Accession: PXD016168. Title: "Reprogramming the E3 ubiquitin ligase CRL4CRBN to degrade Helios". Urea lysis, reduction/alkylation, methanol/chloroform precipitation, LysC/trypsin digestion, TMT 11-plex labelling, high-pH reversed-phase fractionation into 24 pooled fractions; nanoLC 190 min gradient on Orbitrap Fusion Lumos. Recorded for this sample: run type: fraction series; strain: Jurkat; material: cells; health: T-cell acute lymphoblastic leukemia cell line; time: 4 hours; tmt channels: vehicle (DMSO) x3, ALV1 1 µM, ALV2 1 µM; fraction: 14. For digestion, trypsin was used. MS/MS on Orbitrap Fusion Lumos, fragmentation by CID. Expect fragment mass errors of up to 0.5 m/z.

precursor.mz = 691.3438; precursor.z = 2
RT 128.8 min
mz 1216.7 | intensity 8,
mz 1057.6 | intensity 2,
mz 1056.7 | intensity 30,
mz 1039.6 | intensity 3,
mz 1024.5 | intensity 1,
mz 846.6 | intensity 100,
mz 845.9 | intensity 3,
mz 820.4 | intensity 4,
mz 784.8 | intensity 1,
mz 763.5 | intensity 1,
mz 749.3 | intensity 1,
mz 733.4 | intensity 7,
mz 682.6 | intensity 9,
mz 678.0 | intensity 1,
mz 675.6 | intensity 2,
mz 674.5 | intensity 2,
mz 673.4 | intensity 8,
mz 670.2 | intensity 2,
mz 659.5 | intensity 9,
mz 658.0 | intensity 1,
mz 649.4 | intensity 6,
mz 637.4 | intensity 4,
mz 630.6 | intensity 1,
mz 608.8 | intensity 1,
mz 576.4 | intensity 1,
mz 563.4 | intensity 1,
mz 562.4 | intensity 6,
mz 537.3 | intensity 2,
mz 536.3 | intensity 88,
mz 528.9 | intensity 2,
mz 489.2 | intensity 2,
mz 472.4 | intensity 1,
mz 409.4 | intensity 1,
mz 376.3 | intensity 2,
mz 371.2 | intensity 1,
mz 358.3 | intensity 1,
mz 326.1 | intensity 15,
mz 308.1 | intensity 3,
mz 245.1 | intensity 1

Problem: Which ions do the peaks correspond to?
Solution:
308.1: y2-H2O
326.1: y2
536.3: y4
537.3: y4 iso1
562.4: b3
563.4: b3 iso1
649.4: y5
682.6: p-H2O^2
733.4: b5
820.4: y7
846.6: b6
1039.6: b8-NH3
1056.7: b8
1057.6: b8 iso1
1216.7: b9

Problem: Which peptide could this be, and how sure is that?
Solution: [+229.1629]-QGFGNLPIC[+57.0215]M[+15.9949], probability 0.99

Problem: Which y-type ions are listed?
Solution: y2, y4, y5 and y7.

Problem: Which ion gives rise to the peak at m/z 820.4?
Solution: m/z 820.4 = y7; the last 7 residues (GNLPICM), charge 1+.